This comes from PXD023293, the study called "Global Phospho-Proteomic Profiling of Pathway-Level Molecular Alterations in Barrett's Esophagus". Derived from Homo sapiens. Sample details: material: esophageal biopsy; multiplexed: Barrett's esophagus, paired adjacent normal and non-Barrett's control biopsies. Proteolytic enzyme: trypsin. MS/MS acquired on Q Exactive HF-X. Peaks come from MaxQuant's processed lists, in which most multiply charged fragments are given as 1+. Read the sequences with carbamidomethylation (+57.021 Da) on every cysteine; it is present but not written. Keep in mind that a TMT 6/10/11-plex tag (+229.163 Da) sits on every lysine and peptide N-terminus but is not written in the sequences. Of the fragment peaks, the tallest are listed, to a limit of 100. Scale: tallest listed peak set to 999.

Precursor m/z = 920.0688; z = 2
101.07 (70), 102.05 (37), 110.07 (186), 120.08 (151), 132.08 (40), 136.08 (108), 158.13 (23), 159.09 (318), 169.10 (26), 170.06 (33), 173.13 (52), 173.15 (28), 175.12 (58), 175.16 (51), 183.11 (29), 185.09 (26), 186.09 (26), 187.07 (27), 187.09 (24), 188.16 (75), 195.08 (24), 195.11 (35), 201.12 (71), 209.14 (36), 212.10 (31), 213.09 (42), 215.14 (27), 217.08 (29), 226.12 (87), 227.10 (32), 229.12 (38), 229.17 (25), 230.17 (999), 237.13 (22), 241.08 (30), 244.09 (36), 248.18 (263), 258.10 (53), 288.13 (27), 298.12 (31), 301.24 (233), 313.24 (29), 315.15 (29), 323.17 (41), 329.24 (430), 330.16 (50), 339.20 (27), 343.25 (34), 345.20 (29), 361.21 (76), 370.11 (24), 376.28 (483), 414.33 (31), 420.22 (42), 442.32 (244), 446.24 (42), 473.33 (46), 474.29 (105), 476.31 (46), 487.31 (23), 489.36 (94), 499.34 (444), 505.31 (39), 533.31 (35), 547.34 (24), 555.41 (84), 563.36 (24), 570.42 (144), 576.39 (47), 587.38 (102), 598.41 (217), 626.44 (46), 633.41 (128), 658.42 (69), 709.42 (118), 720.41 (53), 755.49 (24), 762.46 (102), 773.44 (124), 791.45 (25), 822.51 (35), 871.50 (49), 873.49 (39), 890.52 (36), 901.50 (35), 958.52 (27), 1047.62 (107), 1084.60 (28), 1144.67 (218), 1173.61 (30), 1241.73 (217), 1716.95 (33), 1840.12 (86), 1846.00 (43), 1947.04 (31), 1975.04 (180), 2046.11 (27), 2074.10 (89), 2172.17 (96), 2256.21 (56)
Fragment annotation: y1 +K = 376.28, y3 +FW = 709.42, y4 +I = 822.51, y6 +PQ = 1047.62, y7 +P = 1144.67, y8 +P = 1241.73, b1 +V = 329.24, b2 +L = 442.32, b3 +G = 499.34, b4 +V = 598.41, a1 = 301.24, a2 = 414.33, a4 = 570.42, int(PPQ) = 323.17, int(PQI) = 339.20, int(PPPQ) = 420.22, int(PPPQI) = 533.31, imm Q = 101.07, imm F = 120.08, imm W = 159.09, whole tag = 230.17
Proposed peptide: VLGVPPPQIFWK, 99%
Modified residues: only the fixed ones
Chemical formula: C86[13C]8H145N17[15N]2O18
Calculated mass: 1838.1224 Da
Precursor error: +0.3 ppm
Bonds covered: 9 of 11
Protein: Palladin (PALLD, Q8WX93)
Organism: Homo sapiens
Neutral mass: 1838.123 Da